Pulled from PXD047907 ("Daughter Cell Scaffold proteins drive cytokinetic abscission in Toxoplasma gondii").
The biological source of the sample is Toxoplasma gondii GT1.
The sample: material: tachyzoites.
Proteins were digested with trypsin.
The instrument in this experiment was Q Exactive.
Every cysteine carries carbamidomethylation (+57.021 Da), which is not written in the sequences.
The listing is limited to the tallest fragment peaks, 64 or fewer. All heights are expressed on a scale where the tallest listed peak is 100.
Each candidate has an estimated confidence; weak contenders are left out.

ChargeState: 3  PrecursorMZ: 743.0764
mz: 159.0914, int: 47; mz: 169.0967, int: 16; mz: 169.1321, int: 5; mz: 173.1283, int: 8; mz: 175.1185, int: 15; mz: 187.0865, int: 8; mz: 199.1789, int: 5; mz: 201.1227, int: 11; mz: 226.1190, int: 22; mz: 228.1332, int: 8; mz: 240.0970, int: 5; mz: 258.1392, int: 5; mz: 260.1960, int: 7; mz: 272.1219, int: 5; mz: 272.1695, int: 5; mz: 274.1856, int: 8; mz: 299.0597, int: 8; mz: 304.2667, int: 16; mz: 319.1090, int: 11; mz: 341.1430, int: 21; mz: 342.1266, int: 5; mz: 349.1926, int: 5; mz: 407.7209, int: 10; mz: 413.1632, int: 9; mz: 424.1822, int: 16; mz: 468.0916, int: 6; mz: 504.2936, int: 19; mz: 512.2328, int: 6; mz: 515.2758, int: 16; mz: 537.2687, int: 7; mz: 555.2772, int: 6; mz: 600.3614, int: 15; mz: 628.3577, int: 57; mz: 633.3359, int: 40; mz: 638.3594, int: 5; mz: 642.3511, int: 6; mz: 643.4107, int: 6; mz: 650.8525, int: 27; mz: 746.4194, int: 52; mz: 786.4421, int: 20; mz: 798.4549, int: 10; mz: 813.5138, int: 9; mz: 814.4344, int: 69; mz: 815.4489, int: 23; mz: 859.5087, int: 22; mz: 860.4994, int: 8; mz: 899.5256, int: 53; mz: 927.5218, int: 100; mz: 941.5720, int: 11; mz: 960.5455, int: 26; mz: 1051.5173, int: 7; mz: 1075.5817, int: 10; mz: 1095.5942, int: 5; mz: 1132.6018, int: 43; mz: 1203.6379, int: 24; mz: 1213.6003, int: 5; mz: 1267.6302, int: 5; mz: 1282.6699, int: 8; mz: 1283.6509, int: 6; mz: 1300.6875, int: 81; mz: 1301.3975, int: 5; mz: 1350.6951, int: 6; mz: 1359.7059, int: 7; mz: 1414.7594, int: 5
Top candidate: RVMQLWLPAGDTLLEMVVR, 0.99
Precursor error: +2.5 ppm | Bond coverage: 14 of 18 | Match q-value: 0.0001 | From protein: Putative translation elongation factor 2 family protein (TGGT1_205470, A0A125YJ59) | Species: Toxoplasma gondii | Measured neutral mass: 2226.207 Da | Stretches of unproven order: R1-Q4, M16-V17
Peak labels: 175.1185 -> y1, 274.1856 -> y2, 504.2936 -> y4, 633.3359 -> y5, 746.4194 -> y6, 859.5087 -> y7, 960.5455 -> y8, 1075.5817 -> y9, 1132.6018 -> y10, 1203.6379 -> y11, 1300.6875 -> y12, 650.8525 -> y12^2+, 515.2758 -> b4, 258.1392 -> b4^2+, 628.3577 -> b5, 814.4344 -> b6, 407.7209 -> b6^2+, 927.5218 -> b7, 1095.5942 -> b9, 1282.6699 -> y12-H2O, 1283.6509 -> y12-NH3, 1350.6951 -> b12-H2O, 600.3614 -> a5, 786.4421 -> a6, 899.5256 -> a7, 169.0967 -> PA internal, 226.1190 -> PAG internal, 341.1430 -> PAGD internal, 555.2772 -> PAGDTL internal, 159.0914 -> W immonium